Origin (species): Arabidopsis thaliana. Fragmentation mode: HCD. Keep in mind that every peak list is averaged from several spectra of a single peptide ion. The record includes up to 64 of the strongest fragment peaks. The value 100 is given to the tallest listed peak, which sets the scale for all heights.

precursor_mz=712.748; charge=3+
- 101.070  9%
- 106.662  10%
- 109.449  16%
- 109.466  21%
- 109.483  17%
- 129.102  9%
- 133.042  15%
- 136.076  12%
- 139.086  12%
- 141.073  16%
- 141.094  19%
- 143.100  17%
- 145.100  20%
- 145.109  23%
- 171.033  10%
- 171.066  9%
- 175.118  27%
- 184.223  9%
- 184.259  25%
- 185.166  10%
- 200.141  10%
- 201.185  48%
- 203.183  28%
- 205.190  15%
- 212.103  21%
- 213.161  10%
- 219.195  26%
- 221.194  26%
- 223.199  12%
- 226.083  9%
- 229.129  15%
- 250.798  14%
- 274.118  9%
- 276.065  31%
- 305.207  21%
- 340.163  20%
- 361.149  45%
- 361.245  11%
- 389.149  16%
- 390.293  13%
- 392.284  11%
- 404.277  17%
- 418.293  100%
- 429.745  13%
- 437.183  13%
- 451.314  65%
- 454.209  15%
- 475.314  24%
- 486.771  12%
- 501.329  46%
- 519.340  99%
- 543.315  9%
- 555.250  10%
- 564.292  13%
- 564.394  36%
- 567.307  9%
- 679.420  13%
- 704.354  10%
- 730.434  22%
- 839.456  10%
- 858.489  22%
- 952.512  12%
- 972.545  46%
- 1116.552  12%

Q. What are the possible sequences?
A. (itraq8)-ITPNQNIVLC(cam)DIK(itraq8)
Probability correct: 99%

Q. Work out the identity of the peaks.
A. 101.07 immonium Q | 133.04 immonium C(cam) | 305.21 tag ion | 340.16 int. PNQ | 389.15 int. LC(cam)D | 390.29 a1 | 418.29 b1 | 451.31 y1 | 501.33 b2-H2O | 519.34 b2 | 564.39 y2 | 679.42 y3 | 730.43 b4 | 839.46 y4 | 858.49 b5 | 972.55 b6